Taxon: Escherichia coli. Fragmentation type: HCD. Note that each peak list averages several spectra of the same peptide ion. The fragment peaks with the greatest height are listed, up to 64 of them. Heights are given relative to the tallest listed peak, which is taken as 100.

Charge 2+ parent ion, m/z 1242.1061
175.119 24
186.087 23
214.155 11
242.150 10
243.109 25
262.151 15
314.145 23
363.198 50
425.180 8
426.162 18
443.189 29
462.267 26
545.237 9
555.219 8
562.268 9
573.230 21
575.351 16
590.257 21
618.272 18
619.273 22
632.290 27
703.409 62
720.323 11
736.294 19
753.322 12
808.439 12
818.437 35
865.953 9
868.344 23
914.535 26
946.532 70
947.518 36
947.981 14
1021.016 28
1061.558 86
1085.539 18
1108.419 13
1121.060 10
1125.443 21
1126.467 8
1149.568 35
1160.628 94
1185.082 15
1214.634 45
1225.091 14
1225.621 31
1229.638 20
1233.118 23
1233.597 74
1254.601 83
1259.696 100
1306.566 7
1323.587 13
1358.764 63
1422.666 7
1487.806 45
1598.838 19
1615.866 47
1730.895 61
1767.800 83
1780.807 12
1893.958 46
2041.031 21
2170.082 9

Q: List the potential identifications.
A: NAGAEFYDQEVVVDKDQLVTSR
ID confidence: 99%
Not ruled out: none found

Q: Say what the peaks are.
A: {"1259.696": "y11", "1160.628": "y10", "1061.558": "y9", "1233.597": "precursor-NH3 2+", "946.532": "y8", "1358.764": "y12", "703.409": "y6", "1730.895": "y15", "363.198": "y3", "1615.866": "y14", "1893.958": "y16", "1487.806": "y13", "818.437": "y7", "1149.568": "y20 2+", "443.189": "b5", "1021.016": "y17 2+", "462.267": "y4", "243.109": "b3", "175.119": "y1", "868.344": "b8", "314.145": "b4", "186.087": "b2", "590.257": "b6", "2041.031": "y17", "573.230": "b6-NH3", "1125.443": "b10", "736.294": "b7-NH3", "1598.838": "y14-NH3", "426.162": "b5-NH3", "1085.539": "y18 2+", "575.351": "y5", "1185.082": "y21 2+", "262.151": "y2", "1108.419": "b10-NH3", "1323.587": "b12", "808.439": "y14 2+", "1780.807": "b16", "753.322": "b7", "214.155": "internal-QL-CO", "1121.060": "y19 2+", "242.150": "internal-QL", "2170.082": "y18", "865.953": "y15 2+", "562.268": "a6", "425.180": "b5-H2O", "1306.566": "b12-NH3", "1422.666": "b13"}

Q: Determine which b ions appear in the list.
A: b2, b3, b4, b5, b6, b7, b8, b10, b12, b13 and b16.

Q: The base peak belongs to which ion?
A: Ion: y11. m/z: 1259.696. Corresponds to the last 11 residues (VVDKDQLVTSR), charge 1+.

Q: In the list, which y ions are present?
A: y1, y2, y3, y4, y5, y6, y7, y8, y9, y10, y11, y12, y13, y14, y15, y16, y17, y18, y19, y20 and y21.

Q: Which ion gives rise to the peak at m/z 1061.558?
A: That's y9 at m/z 1061.558, in other words the last 9 residues (DKDQLVTSR), charge 1+.